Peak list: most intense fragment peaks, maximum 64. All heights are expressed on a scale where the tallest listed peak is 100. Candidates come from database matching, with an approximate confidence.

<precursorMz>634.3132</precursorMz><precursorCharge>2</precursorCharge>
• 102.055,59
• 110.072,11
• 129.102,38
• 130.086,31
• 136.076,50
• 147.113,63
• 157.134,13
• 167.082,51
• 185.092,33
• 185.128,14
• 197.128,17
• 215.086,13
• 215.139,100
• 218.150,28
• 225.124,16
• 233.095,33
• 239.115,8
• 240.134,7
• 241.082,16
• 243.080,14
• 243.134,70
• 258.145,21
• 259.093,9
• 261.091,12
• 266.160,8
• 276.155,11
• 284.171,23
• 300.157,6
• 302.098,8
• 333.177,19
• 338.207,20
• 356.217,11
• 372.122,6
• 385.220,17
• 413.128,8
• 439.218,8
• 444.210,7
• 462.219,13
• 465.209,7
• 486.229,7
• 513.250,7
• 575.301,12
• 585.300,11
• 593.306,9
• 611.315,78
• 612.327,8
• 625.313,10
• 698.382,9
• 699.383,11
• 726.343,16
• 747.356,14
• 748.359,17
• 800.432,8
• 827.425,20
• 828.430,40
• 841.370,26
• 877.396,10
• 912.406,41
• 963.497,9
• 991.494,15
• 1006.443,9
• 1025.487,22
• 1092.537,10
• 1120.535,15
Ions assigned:
147.113	y(1) +K
284.171	y(2) +H
385.220	y(3) +T
611.315	y(5) +PE
726.343	y(6) +D
841.370	y(7) +D
912.406	y(8) +A
1025.487	y(9) +L
513.250	y(9)++
243.134	b(2) +EL
356.217	b(3) +L
129.102	y(1)-H2O
130.086	y(1)-NH3
266.160	y(2)-H2O
593.306	y(5)-H2O
225.124	b(2)-H2O
338.207	b(3)-H2O
102.055	a(1)
215.139	a(2)
625.313	parent-H2O++
157.134	int(LA-CO)
185.128	int(LA)
239.115	int(TH)
300.157	int(LAD)
302.098	int(ADD)
465.209	int(PETH)
110.072	imm(H)
Proposed peptides:
1. ELLADDPETHK - 99%
Modifications: none; Bonds covered: 8 of 10; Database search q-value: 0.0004; From protein: NADPH-dependent 3-demethoxyubiquinone 3-hydroxylase, mitochondrial (clk-1, P48376); Location: 125-135; Taxon: Caenorhabditis elegans; Measured neutral mass: 1266.612 Da
Further peaks fit a co-eluting peptide: EMEEGDIEDAK, 2+, precursor 633.27. Ions: y(2) 218.150, b(2) 261.091, y(3) 333.177, y(4) 462.219, y(5) 575.301, y(7) 747.356

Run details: Species listed for the study: Caenorhabditis elegans and Homo sapiens. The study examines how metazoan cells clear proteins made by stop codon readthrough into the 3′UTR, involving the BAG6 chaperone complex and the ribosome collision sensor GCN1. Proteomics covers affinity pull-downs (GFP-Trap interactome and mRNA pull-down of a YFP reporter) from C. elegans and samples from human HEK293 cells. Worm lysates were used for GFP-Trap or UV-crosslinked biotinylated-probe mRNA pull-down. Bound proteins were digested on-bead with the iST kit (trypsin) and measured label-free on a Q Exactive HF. The digestion used trypsin. Precursors were fragmented using HCD; instrument: Q Exactive HF.